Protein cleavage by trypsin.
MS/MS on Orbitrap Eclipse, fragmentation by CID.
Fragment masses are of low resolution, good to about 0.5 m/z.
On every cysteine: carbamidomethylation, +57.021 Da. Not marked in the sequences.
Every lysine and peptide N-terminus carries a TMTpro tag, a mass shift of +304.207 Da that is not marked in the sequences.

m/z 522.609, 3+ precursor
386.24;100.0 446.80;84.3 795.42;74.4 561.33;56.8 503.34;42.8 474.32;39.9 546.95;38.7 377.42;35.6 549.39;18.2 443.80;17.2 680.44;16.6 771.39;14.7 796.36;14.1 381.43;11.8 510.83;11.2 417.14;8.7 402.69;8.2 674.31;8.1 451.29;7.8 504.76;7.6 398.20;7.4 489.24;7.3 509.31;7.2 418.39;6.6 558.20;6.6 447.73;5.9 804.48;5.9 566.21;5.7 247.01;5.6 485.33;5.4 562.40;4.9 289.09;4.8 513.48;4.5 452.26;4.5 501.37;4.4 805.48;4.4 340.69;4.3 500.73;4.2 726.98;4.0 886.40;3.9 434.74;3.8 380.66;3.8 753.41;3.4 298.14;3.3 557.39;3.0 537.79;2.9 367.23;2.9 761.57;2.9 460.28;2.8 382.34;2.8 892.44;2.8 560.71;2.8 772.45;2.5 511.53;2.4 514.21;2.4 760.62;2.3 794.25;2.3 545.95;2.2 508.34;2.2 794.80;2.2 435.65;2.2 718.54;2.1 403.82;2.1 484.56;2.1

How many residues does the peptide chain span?
11 amino acid residues.

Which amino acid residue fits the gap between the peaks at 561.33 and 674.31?
They sit 112.98 apart, and that matches leucine or isoleucine (L/I) (residue mass 113.08).

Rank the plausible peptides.
LMMDPLSGQNR
Confidence: 99%
Runners-up: none

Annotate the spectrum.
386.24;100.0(y7(2+)) 446.80;84.3(b5(2+)) 795.42;74.4(b4) 561.33;56.8(y5) 503.34;42.8(b6(2+)) 474.32;39.9(y4) 546.95;38.7(b7(2+)) 377.42;35.6(y7-H2O(2+)) 549.39;18.2(b2) 443.80;17.2(y8(2+)) 680.44;16.6(b3) 771.39;14.7(y7) 796.36;14.1(b4 isotope) 381.43;11.8(none) 510.83;11.2(none) 417.14;8.7(y3) 402.69;8.2(none) 674.31;8.1(y6) 451.29;7.8(none) 504.76;7.6(none) 398.20;7.4(none) 489.24;7.3(none) 509.31;7.2(y9(2+)) 418.39;6.6(b1) 558.20;6.6(none) 447.73;5.9(none) 804.48;5.9(none) 566.21;5.7(none) 247.01;5.6(none) 485.33;5.4(none) 562.40;4.9(y5 isotope) 289.09;4.8(none) 513.48;4.5(none) 452.26;4.5(none) 501.37;4.4(none) 805.48;4.4(none) 340.69;4.3(none) 500.73;4.2(none) 726.98;4.0(none) 886.40;3.9(y8) 434.74;3.8(none) 380.66;3.8(none) 753.41;3.4(none) 298.14;3.3(none) 557.39;3.0(none) 537.79;2.9(none) 367.23;2.9(none) 761.57;2.9(none) 460.28;2.8(none) 382.34;2.8(none) 892.44;2.8(b5) 560.71;2.8(none) 772.45;2.5(y7 isotope) 511.53;2.4(none) 514.21;2.4(none) 760.62;2.3(none) 794.25;2.3(none) 545.95;2.2(none) 508.34;2.2(none) 794.80;2.2(none) 435.65;2.2(none) 718.54;2.1(none) 403.82;2.1(none) 484.56;2.1(none)

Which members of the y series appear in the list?
y3, y4, y5, y6, y7, y8 and y9.